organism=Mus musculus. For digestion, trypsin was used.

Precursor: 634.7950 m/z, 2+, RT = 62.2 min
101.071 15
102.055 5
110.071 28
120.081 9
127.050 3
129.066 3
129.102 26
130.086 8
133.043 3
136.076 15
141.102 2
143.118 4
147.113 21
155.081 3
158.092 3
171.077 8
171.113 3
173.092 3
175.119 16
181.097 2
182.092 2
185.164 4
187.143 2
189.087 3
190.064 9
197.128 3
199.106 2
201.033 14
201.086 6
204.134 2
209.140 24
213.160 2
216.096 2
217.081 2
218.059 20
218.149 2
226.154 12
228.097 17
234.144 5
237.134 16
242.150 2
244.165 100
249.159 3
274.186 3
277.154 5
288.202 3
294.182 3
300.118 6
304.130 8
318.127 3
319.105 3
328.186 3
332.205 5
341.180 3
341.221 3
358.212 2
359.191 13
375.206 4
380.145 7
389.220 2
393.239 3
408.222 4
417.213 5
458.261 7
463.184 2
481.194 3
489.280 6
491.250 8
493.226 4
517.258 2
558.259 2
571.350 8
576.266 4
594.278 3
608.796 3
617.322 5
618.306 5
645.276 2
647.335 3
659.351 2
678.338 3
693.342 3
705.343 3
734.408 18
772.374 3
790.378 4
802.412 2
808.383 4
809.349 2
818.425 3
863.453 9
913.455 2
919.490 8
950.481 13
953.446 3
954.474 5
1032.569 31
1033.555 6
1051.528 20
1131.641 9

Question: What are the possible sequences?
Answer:
1. GC[Carbamidomethyl]TSEYLVDPK 99%

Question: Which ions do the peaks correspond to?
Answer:
102.055: E immonium
129.102: y1-H2O
130.086: y1-NH3
133.043: C(cam) immonium
136.076: Y immonium
147.113: y1
190.064: a2
218.059: b2
226.154: y2-H2O
244.165: y2
300.118: TSE-H2O internal
318.127: TSE internal
319.105: b3
328.186: LVD internal
341.180: y3-H2O
359.191: y3
380.145: SEY internal
458.261: y4
481.194: TSEY internal
491.250: YLVD internal
493.226: SEYL internal
517.258: y9-H2O^2
571.350: y5
734.408: y6
863.453: y7
950.481: y8
1051.528: y9

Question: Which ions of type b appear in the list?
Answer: b2 and b3.

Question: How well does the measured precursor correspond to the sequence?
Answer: Theoretical m/z = 634.7950, thus error = 0.0 ppm.

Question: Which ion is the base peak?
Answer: Ion: y2. m/z: 244.165. Corresponds to the last 2 residues (PK), charge 1+.